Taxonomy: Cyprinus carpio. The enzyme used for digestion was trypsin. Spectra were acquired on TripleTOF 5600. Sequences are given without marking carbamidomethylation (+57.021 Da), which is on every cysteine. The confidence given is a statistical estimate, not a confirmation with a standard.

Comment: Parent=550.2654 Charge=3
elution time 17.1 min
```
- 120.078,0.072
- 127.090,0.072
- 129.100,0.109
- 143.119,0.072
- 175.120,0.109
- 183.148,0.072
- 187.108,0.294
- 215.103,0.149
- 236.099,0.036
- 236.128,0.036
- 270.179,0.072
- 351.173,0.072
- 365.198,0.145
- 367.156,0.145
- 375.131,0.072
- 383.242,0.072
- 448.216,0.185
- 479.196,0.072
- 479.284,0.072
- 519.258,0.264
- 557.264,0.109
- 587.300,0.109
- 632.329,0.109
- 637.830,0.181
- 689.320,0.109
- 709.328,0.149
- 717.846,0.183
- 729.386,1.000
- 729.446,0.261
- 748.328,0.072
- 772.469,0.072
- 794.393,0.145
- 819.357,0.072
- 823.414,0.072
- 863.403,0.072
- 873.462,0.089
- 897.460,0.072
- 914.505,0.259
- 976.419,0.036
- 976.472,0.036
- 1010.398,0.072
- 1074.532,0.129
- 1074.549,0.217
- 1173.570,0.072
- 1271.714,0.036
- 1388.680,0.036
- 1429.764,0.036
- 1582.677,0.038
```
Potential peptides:
1. DVCTVCGKPIAGSER, very strong
Chemical formula: C66H113N21O24S2
Calculated monoisotopic mass: 1647.7709 Da
Precursor mass error: +2.1 ppm
Protein: Mucin-5AC isoform X1 (LOC109073807, A0A8C1L3K0)
Position in protein: 373-387
Protein's organism: Cyprinus carpio
Precursor neutral mass: 1647.774 Da
Residues whose order the peaks leave open: D1-V2, G7-K8, G12-E14
Annotation: 175.120: y1, 448.216: y4, 519.258: y5, 632.329: y6, 729.386: y7, 365.198: y7^2, 914.505: y9, 1074.532: y10, 587.300: y11^2, 637.830: y12^2, 717.846: y13^2, 215.103: b2, 375.131: b3, 709.328: y13-17^2, 557.264: b10-17^2, 187.108: a2